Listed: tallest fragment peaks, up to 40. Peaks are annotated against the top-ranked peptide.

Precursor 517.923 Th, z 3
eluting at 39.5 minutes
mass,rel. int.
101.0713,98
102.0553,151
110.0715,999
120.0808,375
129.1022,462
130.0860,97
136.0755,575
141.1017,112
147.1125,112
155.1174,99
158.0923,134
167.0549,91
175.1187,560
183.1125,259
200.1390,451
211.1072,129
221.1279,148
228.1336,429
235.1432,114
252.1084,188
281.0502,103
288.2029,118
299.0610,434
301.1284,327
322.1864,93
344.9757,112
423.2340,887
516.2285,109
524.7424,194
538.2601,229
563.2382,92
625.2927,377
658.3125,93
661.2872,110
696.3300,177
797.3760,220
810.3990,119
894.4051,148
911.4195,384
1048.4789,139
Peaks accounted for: 175.1187 = y1 +R; 322.1864 = y2 +F; 423.2340 = y3 +T; 538.2601 = y4 +N[Deamidated]; 625.2927 = y5 +S; 696.3300 = y6 +A; 797.3760 = y7 +T; 911.4195 = y8 +N; 1048.4789 = y9 +H; 524.7424 = y9(2+); 228.1336 = b2 +IN; 158.0923 = y1-NH3; 516.2285 = y9-NH3(2+); 211.1072 = b2-NH3; 200.1390 = a2; 252.1084 = internal HN; 301.1284 = internal YH; 110.0715 = imm H; 120.0808 = imm F; 136.0755 = imm Y
Call: INIYHNTASN[Deamidated]TFR
Confidence in the match: secure
Modifications: deamidation on N10; Elemental formula: C68H102N20O22; Share of listed intensity explained: 69%; Protein match: Ena/VASP-like protein (EVL, Q9UI08); Position in protein: 36-48; Neutral mass: 1550.747 Da

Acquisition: Taxon: Homo sapiens. Sample details: material: peripheral blood mononuclear cells; treatment: untreated control; extract: nuclear proteins; method: Q Exactive LC-MS/MS. Digest: trypsin. The technique used to fragment the peptides was HCD.